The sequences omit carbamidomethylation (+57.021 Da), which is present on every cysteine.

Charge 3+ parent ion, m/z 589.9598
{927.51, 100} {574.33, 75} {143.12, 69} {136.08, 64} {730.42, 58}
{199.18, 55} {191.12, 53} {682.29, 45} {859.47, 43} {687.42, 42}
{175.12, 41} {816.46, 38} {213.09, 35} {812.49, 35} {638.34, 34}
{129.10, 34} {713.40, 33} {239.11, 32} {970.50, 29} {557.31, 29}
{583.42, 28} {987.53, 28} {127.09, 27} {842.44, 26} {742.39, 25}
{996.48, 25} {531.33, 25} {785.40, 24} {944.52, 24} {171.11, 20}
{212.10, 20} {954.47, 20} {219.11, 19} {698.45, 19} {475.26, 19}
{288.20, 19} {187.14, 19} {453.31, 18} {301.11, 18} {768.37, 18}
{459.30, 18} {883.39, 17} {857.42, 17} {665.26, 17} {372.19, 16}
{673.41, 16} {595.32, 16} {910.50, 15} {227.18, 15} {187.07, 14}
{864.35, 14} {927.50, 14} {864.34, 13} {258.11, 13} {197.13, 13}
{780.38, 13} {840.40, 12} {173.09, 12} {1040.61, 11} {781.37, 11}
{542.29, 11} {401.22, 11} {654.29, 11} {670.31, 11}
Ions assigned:
y1 175.12
y2 288.20
y3 459.30
y4 574.33
y5 673.41
y6 730.42
y7 859.47
y8 987.53
b2 219.11
b6 682.29
y4-NH3 557.31
y6-NH3 713.40
y7-NH3 842.44
y8-NH3 970.50
b6-NH3 665.26
a2 191.12
a6 654.29
int(GEN) 301.11
Y immonium 136.08
Best hit: AFGENYVQEGVDK[Carbamyl]IR
Estimated confidence: 90%
Modified residues: carbamylation on K13; Mass error: -0.7 ppm; Share of listed intensity explained: 37%; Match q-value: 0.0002; Order taken from the database: A1-F2, G3-Y6

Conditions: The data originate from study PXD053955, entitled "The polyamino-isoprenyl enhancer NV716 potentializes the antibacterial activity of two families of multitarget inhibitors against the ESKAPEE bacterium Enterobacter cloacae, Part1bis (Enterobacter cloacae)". In terms of species, the sample is from Enterobacter cloacae. Conditions of this sample: strain: ATCC 23355; material: cell lysate; extract: streptavidin enrichment of click-labelled proteins. The proteins were cleaved with trypsin. Mass spectrometer used: Q Exactive Plus. The software merged each recognised isotope cluster into one peak at charge 1.